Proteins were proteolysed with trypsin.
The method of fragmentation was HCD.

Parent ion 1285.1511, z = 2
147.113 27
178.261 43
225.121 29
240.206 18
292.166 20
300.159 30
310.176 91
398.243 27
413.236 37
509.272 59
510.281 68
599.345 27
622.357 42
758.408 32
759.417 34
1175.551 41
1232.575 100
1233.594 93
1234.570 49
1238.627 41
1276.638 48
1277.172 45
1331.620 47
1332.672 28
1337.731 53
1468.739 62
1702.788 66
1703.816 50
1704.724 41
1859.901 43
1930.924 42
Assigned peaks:
- y1, 147.11
- y2, 310.18
- y6, 758.41
- y11, 1175.55
- y12, 1232.58
- y16, 1702.79
- b3, 300.16
- b4, 413.24
- b13, 1337.73
- y2-H2O, 292.17
- b2-H2O, 225.12
- b5-H2O, 509.27
- b6-H2O, 622.36
- parent-NH3++, 1276.64
Candidate sequences:
- ELGLNLAGVSFHVGSGASDFTSLYK	0.90
Mods: none | Precursor error: +0.6 ppm | Intensity explained: 47% | Bonds covered: 8 of 24 | Measured neutral mass: 2568.288 Da